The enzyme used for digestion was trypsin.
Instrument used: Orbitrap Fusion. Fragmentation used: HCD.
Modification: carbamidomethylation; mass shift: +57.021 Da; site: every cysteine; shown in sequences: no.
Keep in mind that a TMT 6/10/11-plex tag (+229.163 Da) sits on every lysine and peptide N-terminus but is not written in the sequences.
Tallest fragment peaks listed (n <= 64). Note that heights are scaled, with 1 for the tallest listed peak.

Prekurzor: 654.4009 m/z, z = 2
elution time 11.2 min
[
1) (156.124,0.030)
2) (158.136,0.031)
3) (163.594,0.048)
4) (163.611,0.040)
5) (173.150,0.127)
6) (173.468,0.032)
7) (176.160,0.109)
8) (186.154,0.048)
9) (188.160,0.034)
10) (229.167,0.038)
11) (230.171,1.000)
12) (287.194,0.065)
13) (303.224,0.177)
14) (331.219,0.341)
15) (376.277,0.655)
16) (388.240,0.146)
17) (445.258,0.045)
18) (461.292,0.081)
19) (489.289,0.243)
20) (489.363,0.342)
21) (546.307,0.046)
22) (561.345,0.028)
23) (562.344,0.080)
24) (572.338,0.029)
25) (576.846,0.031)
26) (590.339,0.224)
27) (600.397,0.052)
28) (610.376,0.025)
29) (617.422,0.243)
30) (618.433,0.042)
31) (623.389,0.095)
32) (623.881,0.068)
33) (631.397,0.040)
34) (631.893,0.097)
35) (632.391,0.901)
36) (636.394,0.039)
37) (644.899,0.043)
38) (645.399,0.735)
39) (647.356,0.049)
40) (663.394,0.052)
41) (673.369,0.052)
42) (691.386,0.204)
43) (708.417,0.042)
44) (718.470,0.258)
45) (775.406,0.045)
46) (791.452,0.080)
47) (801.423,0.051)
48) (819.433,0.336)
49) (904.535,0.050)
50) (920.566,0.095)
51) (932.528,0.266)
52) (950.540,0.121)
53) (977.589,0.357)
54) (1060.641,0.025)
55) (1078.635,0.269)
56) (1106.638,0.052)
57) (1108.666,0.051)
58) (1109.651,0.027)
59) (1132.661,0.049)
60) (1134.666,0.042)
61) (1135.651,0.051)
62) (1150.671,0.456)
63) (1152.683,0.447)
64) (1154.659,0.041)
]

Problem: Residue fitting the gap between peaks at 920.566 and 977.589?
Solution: The difference is 57.023, which corresponds to glycine (G), residue mass 57.021.

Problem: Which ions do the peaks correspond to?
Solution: 376.277 -> y1, 489.363 -> y2, 617.422 -> y3, 718.470 -> y4, 920.566 -> y6, 977.589 -> y7, 331.219 -> b1, 388.240 -> b2, 489.289 -> b3, 590.339 -> b4, 691.386 -> b5, 932.528 -> b7, 600.397 -> y3-NH3, 673.369 -> b5-H2O, 303.224 -> a1, 461.292 -> a3, 562.344 -> a4, 663.394 -> a5, 904.535 -> a7, 645.399 -> precursor-H2O²⁺, 230.171 -> cleaved tag

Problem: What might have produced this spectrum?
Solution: TGTTTQLK (near certain, 99%)

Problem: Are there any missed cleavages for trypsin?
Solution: No missed cleavages.

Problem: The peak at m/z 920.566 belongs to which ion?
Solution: m/z 920.566 is due to y6, that is, the last 6 residues (TTTQLK), charge 1+.